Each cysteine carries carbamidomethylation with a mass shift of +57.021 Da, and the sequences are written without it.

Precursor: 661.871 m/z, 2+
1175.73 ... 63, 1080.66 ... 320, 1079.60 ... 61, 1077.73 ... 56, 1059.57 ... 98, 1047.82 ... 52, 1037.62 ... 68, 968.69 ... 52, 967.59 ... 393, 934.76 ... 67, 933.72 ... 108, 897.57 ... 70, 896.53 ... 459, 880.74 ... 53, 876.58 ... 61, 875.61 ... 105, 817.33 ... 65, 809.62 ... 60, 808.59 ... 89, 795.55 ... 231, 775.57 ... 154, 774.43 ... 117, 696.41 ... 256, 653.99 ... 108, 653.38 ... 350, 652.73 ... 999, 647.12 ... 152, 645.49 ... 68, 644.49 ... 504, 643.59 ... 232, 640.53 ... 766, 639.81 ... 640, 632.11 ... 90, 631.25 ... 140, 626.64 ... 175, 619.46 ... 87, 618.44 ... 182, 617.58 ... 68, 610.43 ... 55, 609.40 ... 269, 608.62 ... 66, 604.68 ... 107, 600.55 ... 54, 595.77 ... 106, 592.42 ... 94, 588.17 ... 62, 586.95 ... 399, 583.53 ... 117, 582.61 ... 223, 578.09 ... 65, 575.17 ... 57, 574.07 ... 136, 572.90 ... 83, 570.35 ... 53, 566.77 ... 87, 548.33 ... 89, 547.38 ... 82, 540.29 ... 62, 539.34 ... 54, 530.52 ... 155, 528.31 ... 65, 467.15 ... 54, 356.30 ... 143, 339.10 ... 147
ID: [Carbamyl]-KALATVSEYLGK
Confidence in the match: 70%
Also possible: K[Carbamyl]ALATVSEYLGK (10%); anything else (20%)
The peaks do not settle the modification site.
Measured neutral mass: 1321.727 Da
Explained peaks, assuming the first: 609.40 y5, 696.41 y6, 795.55 y7, 896.53 y8, 967.59 y9, 1080.66 y10, 356.30 b3, 528.31 b5, 592.42 y5-NH3, 652.73 precursor-H2O^2, 897.57 y8 isotope, 968.69 y9 isotope

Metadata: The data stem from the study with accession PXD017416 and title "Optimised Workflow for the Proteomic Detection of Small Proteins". Species sampled: Bacillus subtilis subsp. subtilis str. 168. Protease for the digest: trypsin. Fragmentation: CID. Expect fragment mass errors of up to 0.5 m/z.